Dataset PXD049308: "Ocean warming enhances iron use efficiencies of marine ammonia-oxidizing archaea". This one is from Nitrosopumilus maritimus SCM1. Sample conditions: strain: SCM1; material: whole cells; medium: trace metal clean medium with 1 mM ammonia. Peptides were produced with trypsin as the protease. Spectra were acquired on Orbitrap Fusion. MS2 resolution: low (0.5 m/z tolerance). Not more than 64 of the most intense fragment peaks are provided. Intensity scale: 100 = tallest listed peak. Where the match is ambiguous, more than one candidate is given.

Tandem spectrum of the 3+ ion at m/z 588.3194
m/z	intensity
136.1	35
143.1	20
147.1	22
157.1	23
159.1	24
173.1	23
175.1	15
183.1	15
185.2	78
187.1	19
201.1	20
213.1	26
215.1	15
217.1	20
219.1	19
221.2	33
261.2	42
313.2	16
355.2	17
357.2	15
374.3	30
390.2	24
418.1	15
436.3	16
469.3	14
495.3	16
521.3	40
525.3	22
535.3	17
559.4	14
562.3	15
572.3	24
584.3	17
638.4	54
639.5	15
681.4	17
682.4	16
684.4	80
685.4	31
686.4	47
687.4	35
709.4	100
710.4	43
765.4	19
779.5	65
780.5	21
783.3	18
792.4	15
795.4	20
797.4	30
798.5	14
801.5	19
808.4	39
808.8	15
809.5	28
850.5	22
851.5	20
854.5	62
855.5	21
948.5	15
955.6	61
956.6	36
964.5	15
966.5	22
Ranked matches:
#1 DPPTNLAVTGIYFLNK [0.99]
Modified residues: none
Molecular formula: C82H127N19O24
Monoisotopic mass: 1761.9301 Da
Precursor mass error: +3.5 ppm
Cleavages seen: 12 of 15
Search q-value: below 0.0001
Organism: Nitrosopumilus maritimus
Observed mass: 1761.936 Da
Peak annotations: 136.1 -> immonium Y | 147.1 -> y1 | 185.2 -> a2 | 213.1 -> b2 | 261.2 -> y2 | 357.2 -> y3-NH3 | 374.3 -> y3 | 521.3 -> y4 | 525.3 -> b5 | 638.4 -> b6 | 639.5 -> b6 13C | 681.4 -> a7 | 684.4 -> y5 | 685.4 -> y5 13C | 686.4 -> b13-H2O++ | 709.4 -> b7 | 710.4 -> b7 13C | 779.5 -> y6-H2O | 797.4 -> y6 | 798.5 -> y6 13C | 808.4 -> b8 | 854.5 -> y7 | 855.5 -> y7 13C | 948.5 -> b10-H2O | 955.6 -> y8 | 956.6 -> y8 13C | 966.5 -> b10